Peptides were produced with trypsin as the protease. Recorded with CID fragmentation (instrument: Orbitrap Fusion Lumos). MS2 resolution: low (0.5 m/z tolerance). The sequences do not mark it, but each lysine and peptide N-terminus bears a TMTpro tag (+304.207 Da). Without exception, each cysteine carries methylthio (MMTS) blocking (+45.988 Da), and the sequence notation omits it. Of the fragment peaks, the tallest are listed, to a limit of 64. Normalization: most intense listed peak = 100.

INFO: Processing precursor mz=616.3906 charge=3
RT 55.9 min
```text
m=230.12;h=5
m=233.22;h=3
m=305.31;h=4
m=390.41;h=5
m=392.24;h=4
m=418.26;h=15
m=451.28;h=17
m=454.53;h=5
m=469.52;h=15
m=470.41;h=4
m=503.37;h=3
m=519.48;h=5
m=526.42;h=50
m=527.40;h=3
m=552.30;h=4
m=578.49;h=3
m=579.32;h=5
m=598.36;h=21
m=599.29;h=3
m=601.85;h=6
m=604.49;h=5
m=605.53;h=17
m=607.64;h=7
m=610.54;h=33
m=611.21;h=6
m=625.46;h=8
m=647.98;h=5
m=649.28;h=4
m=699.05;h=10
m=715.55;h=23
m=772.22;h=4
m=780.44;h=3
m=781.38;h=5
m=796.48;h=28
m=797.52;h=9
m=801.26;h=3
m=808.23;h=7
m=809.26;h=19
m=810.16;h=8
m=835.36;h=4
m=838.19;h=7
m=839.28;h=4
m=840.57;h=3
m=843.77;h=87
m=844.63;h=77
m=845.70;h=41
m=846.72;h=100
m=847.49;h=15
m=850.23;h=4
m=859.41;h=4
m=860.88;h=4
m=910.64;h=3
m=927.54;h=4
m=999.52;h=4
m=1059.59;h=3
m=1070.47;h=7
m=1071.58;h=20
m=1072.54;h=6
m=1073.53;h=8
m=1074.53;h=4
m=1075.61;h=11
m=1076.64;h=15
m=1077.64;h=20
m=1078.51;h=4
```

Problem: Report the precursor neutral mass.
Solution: With 1.00728 as the proton mass, (m/z − 1.00728) × 3 = 1846.150 Da.

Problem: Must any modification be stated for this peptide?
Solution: No, there is none to report.

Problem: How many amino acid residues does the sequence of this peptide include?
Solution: 8 residues long.

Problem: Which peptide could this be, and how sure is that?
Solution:
1. ISKNPTFK (0.98)

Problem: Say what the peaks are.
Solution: 451.28 y1 | 598.36 y2 | 796.48 y4 | 910.64 y5 | 715.55 y7^2+ | 418.26 b1 | 469.52 b3^2+ | 526.42 b4^2+ | 625.46 b6^2+ | 699.05 b7^2+ | 610.54 parent-H2O^3+ | 599.29 y2 isotope | 797.52 y4 isotope

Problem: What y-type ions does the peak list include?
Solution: y1, y2, y4, y5 and y7.

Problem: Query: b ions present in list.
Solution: b1, b3, b4, b6 and b7.

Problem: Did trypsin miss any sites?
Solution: The sequence shows 1: after K3.